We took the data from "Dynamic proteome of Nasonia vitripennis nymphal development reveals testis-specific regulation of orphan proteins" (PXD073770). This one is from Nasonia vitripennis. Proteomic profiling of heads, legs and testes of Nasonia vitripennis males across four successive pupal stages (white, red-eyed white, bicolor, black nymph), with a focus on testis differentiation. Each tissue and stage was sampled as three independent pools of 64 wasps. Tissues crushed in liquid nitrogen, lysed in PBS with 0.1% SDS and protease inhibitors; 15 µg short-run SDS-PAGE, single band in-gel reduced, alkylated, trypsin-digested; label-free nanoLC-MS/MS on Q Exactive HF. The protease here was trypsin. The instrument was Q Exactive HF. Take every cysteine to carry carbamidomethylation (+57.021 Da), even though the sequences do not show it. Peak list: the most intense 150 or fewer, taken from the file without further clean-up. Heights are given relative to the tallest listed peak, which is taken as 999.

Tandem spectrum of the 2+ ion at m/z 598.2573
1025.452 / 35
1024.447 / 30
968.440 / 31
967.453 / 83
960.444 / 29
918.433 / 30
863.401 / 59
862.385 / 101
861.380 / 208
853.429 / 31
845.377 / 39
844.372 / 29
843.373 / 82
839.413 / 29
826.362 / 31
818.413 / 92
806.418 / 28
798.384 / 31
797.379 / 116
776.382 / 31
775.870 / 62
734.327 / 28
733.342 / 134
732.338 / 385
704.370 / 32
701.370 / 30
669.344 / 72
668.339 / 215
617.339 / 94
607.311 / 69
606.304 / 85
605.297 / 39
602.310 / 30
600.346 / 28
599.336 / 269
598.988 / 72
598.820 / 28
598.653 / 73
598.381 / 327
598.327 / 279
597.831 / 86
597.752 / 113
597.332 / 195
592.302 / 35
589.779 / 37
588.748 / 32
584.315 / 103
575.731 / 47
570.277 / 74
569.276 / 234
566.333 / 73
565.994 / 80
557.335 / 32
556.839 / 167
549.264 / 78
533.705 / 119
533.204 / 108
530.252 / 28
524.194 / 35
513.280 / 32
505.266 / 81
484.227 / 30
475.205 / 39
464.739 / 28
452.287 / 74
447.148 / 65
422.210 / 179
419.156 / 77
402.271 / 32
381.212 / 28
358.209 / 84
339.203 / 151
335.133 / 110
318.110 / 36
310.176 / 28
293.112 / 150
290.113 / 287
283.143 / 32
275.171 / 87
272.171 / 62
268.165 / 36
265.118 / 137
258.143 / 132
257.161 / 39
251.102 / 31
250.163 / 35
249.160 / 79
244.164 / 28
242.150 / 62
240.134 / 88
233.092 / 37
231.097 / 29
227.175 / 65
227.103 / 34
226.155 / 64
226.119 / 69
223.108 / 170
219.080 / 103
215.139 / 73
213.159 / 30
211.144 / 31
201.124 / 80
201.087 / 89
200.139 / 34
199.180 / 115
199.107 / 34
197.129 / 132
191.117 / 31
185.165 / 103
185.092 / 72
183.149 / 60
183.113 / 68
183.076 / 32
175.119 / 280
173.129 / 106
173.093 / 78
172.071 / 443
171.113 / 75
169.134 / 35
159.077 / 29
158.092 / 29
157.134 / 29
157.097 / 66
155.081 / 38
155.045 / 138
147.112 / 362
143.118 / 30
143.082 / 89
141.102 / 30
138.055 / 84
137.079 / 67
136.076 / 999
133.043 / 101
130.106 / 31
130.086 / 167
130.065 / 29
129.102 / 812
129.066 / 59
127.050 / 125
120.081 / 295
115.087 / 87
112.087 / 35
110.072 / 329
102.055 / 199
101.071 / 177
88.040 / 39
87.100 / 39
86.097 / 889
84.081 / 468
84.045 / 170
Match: GNYEYFM(ox)QK [secure, 99%]
Modified residues: oxidation on M7
Formula: C54H74N12O17S
Monoisotopic mass: 1194.5016 Da
Matched intensity: 42%
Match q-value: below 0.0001
Protein: glutamine--fructose-6-phosphate transaminase (isomerizing) (100122547, A0A7M7IND0)
Location: 330-338
Species: Nasonia vitripennis
Order not shown by the fragments: G1-N2
Ion assignments: 84.045 is imm. E-H2O, 84.081 is imm. K-NH3, 101.071 is imm. Q, 102.055 is imm. E, 120.081 is imm. F, 129.102 is y1-H2O, 130.086 is y1-NH3, 130.106 is y1-H2O iso1, 136.076 is imm. Y, 137.079 is imm. Y iso1, 147.112 is y1, 155.045 is b2-NH3, 172.071 is b2, 257.161 is y2-H2O, 258.143 is y2-NH3, 275.171 is y2, 318.110 is b3-NH3, 335.133 is b3, 358.209 is y3-CH4SO, 422.210 is y3, 447.148 is b4-NH3, 569.276 is y4, 570.277 is y4 iso1, 668.339 is y5-CH4SO, 669.344 is y5-CH4SO iso1, 732.338 is y5, 733.342 is y5 iso1, 797.379 is y6-CH4SO, 798.384 is y6-CH4SO iso1, 843.373 is y6-H2O, 844.372 is y6-H2O iso1, 861.380 is y6, 862.385 is y6 iso1, 960.444 is y7-CH4SO, 1024.447 is y7, 1025.452 is y7 iso1